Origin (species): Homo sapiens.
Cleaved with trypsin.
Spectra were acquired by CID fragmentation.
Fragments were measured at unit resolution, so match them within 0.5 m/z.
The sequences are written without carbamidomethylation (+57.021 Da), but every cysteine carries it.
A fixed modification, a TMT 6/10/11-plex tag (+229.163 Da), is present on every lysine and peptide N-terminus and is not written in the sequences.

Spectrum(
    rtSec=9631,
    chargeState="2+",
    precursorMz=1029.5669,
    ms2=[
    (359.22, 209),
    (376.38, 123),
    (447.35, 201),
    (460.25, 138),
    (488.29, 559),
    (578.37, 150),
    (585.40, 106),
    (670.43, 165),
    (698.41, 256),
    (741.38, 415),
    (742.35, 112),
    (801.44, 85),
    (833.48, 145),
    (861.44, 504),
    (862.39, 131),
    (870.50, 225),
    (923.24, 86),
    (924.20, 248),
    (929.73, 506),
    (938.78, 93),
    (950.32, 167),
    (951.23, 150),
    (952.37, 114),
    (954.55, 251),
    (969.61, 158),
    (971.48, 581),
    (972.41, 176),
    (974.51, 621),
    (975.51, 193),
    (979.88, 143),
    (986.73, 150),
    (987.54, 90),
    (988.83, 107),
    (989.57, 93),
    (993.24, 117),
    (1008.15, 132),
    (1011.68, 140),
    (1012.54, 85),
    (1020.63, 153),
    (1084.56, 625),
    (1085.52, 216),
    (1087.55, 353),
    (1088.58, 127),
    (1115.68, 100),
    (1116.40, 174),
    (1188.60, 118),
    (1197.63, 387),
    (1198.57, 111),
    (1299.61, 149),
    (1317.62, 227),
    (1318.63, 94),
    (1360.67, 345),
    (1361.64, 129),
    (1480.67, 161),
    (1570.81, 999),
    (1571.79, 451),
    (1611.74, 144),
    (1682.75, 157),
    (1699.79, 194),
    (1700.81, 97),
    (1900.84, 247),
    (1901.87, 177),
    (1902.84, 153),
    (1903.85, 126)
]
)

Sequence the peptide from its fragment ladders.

Precursor m/z 1029.5669 at 2+ works out to 2057.119 Da neutral mass.

Beginning at water plus a proton (19.018), read the y ions from the C-terminus:
y1 376.38: +357.36 = K(+229.16)
y2 447.35: +70.97 = A
y3 578.37: +131.02 = M
y4 741.38: +163.01 = Y
y5 870.50: +129.12 = E
y6 971.48: +100.98 = T
y7 1084.56: +113.08 = L/I
y8 1197.63: +113.07 = L/I
y9 1360.67: +163.04 = Y
y11 1570.81: +210.14 = a gap that fits L/I + P (order open)
y12 1699.79: +128.98 = E
The last y ion falls 358.34 short of MH+, which corresponds to E with the terminal +229.16

b ions: N-terminus first, starting mass one proton (1.007):
b1 359.22: +358.21 = E with the terminal +229.16
b2 488.29: +129.07 = E
b3 585.40: +97.11 = P
b4 698.41: +113.01 = L/I
b5 861.44: +163.03 = Y
b6 974.51: +113.07 = L/I
b7 1087.55: +113.04 = L/I
b8 1188.60: +101.05 = T
b9 1317.62: +129.02 = E
b10 1480.67: +163.05 = Y
b11 1611.74: +131.07 = M
b12 1682.75: +71.01 = A
The whole peptide (MH+ - H2O) lies 357.37 above the last b ion, matching K(+229.16)

Assigned peptide EEPIYIITEYMAK, theoretical mass 2057.116 Da. Caveat: nothing in these steps tells L from I.

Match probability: 0.99
Matched peaks:
ion	m/z
b_1	359.22
y_1	376.38
y_2	447.35
a_2	460.25
b_2	488.29
y_3	578.37
b_3	585.40
a_4	670.43
b_4	698.41
y_4	741.38
y_4 isotope	742.35
a_5	833.48
b_5	861.44
b_5 isotope	862.39
y_5	870.50
y_6-NH3	954.55
y_6	971.48
y_6 isotope	972.41
b_6	974.51
b_6 isotope	975.51
p-H2O²⁺	1020.63
y_7	1084.56
y_7 isotope	1085.52
b_7	1087.55
b_7 isotope	1088.58
b_8	1188.60
y_8	1197.63
y_8 isotope	1198.57
b_9-H2O	1299.61
b_9	1317.62
b_9 isotope	1318.63
y_9	1360.67
y_9 isotope	1361.64
b_10	1480.67
y_11	1570.81
y_11 isotope	1571.79
b_11	1611.74
b_12	1682.75
y_12	1699.79
y_12 isotope	1700.81